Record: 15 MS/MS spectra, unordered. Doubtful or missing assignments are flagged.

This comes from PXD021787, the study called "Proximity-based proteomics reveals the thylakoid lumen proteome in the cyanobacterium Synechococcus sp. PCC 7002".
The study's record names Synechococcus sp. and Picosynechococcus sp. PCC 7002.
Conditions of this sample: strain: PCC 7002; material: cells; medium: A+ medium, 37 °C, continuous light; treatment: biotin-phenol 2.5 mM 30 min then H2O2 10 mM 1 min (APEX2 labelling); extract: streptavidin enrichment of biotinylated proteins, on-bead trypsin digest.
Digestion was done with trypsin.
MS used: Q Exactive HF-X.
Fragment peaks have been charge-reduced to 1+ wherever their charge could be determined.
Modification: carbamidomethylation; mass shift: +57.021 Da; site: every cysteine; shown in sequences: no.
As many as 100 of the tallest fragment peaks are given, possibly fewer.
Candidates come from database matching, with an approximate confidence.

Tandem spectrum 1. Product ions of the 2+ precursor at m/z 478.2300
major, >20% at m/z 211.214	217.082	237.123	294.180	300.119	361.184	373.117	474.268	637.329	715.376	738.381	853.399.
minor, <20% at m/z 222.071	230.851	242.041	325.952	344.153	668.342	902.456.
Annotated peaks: y3 at 361.184; y4 at 474.268; y5 at 637.329; y6 at 738.381; y7 at 853.399; b2 at 217.082; y3-NH3 at 344.153; b3-H2O at 300.119
Rank 1: TDTYLGRE picked at isotope +1 99%
Modifications: none | Explained intensity: 67% | Stretches of unproven order: G6-E8

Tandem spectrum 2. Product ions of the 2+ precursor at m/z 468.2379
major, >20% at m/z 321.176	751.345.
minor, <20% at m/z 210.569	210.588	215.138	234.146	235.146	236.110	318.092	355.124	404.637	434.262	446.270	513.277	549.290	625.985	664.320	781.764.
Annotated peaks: y2 at 234.146; y3 at 321.176; y4 at 434.262; y5 at 549.290; y6 at 664.320; y7 at 751.345; internal SDD at 318.092
Rank 1: AISDDISSK 99%
Modifications: none | Explained intensity: 60% | Specificity: one end was not made by the enzyme | Stretches of unproven order: A1-I2, S8-K9

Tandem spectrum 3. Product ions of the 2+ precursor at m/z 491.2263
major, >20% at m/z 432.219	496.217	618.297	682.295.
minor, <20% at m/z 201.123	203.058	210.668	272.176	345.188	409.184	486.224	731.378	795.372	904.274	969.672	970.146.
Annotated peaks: y3 at 409.184; y4 at 496.217; y5 at 682.295; y6 at 795.372; y3-CH4SO at 345.188; y4-CH4SO at 432.219; y5-CH4SO at 618.297
Rank 1: ADIWSSM[Oxidation]R 99%
Modifications: oxidation on M7 | Explained intensity: 85% | Stretches of unproven order: A1-D2, S6-R8

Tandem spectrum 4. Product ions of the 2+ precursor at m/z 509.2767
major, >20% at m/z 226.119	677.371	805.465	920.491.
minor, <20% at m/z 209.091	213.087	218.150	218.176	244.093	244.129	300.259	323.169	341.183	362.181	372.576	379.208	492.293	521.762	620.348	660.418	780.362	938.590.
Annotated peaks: y3 at 379.208; y4 at 492.293; y5 at 620.348; y6 at 677.371; y7 at 805.465; y8 at 920.491; b2 at 213.087; b3 at 341.183; y3-NH3 at 362.181; b3-H2O at 323.169; internal DK at 244.129
Rank 1: PDKGQLGFR 99%
Modifications: none | Explained intensity: 81% | Specificity: one end was not made by the enzyme | Stretches of unproven order: G7-R9

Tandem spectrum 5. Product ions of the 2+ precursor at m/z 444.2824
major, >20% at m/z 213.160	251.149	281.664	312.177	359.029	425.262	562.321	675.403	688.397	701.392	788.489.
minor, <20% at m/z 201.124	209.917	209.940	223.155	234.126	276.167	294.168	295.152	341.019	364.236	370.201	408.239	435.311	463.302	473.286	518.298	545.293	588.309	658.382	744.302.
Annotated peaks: y2 at 312.177; y3 at 425.262; y4 at 562.321; y4++ at 281.664; y5 at 675.403; y6 at 788.489; b2 at 213.160; b4 at 463.302; y2-H2O at 294.168; y2-NH3 at 295.152; y3-NH3 at 408.239; y4-NH3 at 545.293; y5-NH3 at 658.382; a4 at 435.311; internal LH-CO at 223.155; internal LH at 251.149; internal LLH at 364.236
Rank 1: VLLHIHR 99%
Modifications: none | Explained intensity: 77% | Specificity: one end was not made by the enzyme | Stretches of unproven order: H6-R7

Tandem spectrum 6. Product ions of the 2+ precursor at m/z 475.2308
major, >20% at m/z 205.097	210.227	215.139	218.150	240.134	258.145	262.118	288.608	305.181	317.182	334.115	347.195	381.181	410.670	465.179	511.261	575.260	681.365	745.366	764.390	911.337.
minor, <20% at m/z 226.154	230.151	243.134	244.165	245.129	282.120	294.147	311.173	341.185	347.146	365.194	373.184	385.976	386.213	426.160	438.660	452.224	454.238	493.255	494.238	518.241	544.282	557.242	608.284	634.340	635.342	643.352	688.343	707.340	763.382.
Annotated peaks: y2 at 294.147; y3 at 381.181; y4 at 518.241; y5 at 575.260; y6 at 688.343; y7 at 745.366; y7++ at 373.184; b2 at 205.097; b3 at 262.118; y2-CH4SO at 230.151; y3-CH4SO at 317.182; y4-CH4SO at 454.238; y5-CH4SO at 511.261; y7-CH4SO at 681.365; y7-CH4SO++ at 341.185; internal GHS at 282.120; internal GIGH at 365.194
Rank 1: GFGIGHSM[Oxidation]K 99%
Modifications: oxidation on M8 | Explained intensity: 50% | Specificity: one end was not made by the enzyme | Stretches of unproven order: G1-F2, M8-K9

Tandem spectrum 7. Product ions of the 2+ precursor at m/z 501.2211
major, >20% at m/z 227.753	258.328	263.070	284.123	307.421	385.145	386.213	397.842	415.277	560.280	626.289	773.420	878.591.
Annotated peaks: y4 at 385.145; y6 at 626.289; b2 at 263.070
Rank 1: M[Oxidation]DIIQHGGD 80% / something unlisted 20%

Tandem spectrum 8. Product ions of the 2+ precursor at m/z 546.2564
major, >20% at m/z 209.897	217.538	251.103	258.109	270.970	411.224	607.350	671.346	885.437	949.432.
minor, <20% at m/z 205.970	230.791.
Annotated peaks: y3 at 411.224; y5 at 671.346; y7 at 949.432; b3 at 258.109; y7-CH4SO at 885.437
Rank 1: AADYLM[Oxidation]TYK 99%
Modifications: oxidation on M6 | Explained intensity: 44% | Stretches of unproven order: L5-M6, T7-K9

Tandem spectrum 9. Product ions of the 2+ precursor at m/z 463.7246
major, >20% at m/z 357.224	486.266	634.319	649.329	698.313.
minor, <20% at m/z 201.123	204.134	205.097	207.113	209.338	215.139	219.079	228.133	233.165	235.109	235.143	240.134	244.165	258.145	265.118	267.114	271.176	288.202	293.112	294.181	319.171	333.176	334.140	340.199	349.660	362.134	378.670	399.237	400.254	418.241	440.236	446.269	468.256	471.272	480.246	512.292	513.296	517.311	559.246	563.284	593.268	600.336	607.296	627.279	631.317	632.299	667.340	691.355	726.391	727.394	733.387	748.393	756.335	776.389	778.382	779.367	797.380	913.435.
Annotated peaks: y3 at 333.176; y4 at 480.246; y5 at 627.279; y6 at 698.313; y6++ at 349.660; y7 at 797.380; b3 at 228.133; b6 at 593.268; y2-H2O at 258.145; y5-CH4SO at 563.284; y6-CH4SO at 634.319; y7-CH4SO at 733.387; y7-H2O at 779.367
Rank 1: GAVAM[Oxidation]FGEK picked at isotope +1 90%
Modifications: oxidation on M5 | Explained intensity: 25% | Stretches of unproven order: G1-A2, G7-K9

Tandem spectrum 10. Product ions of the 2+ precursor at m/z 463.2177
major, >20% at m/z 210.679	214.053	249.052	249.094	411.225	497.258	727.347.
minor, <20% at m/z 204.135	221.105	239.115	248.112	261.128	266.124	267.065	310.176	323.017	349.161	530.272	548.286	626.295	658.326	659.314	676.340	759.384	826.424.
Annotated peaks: y2 at 310.176; y3 at 411.225; y4 at 548.286; y5 at 676.340; b2 at 249.094; y4-H2O at 530.272; y5-H2O at 658.326; y5-NH3 at 659.314; y6-CH4SO at 759.384; a3 at 349.161
Rank 1: TM[Oxidation]QHTYK picked at isotope +1 99%
Modifications: oxidation on M2 | Explained intensity: 31% | Stretches of unproven order: T1-M2, Y6-K7

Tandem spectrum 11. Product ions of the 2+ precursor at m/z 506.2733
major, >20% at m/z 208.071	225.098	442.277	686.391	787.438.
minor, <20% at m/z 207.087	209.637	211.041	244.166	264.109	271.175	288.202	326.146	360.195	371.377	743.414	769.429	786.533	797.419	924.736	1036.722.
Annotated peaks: y2 at 288.202; y6 at 686.391; y7 at 787.438; b2 at 225.098; b3 at 326.146; y2-NH3 at 271.175; y7-H2O at 769.429; b2-H2O at 207.087
Rank 1: SHTGQNVIR 60% / something unlisted 40%

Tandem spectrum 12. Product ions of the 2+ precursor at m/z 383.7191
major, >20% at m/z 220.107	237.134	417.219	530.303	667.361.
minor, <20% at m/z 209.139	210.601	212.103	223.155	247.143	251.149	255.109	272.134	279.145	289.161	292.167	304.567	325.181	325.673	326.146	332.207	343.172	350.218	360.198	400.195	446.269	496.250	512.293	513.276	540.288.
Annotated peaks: y2 at 289.161; y3 at 360.198; y4 at 417.219; y5 at 530.303; y6 at 667.361; b2 at 237.134; b3 at 350.218; y2-NH3 at 272.134; y3-NH3 at 343.172; y4-NH3 at 400.195; y5-NH3 at 513.276; y6-NH3++ at 325.673; b3-H2O at 332.207; a2 at 209.139; internal HL-CO at 223.155; internal HL at 251.149
Rank 1: VHLGANR 99%
Modifications: none | Explained intensity: 86% | Specificity: one end was not made by the enzyme | Stretches of unproven order: N6-R7

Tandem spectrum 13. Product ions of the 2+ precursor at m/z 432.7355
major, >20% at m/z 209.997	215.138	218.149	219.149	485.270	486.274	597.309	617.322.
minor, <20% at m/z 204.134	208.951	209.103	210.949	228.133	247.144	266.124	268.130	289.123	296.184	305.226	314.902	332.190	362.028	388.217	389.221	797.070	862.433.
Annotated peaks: y2 at 218.149; y3 at 332.190; y6 at 617.322; b2 at 247.144; a2 at 219.149
Rank 1: VFEGVNAK picked at isotope +1 45% / something unlisted 55%

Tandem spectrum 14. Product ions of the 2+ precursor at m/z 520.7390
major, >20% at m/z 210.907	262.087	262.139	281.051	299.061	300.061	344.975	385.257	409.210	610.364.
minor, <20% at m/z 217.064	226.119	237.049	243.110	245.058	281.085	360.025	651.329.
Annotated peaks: y2 at 262.139; y3 at 409.210; y5 at 651.329; b2 at 262.087; b2-NH3 at 245.058
Rank 1: M[Oxidation]NQEIFDK 99%
Modifications: oxidation on M1 | Explained intensity: 26% | Stretches of unproven order: M1-N2, E4-I5, D7-K8

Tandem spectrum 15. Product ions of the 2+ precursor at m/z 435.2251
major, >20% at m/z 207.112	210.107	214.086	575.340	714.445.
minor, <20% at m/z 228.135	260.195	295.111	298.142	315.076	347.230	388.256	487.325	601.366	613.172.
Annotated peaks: y2 at 260.195; y3 at 347.230; y5 at 575.340; b2 at 295.111
Rank 1: FM[Oxidation]IDSIK 98%
Modifications: oxidation on M2 | Explained intensity: 20% | Stretches of unproven order: F1-M2, I3-D4, I6-K7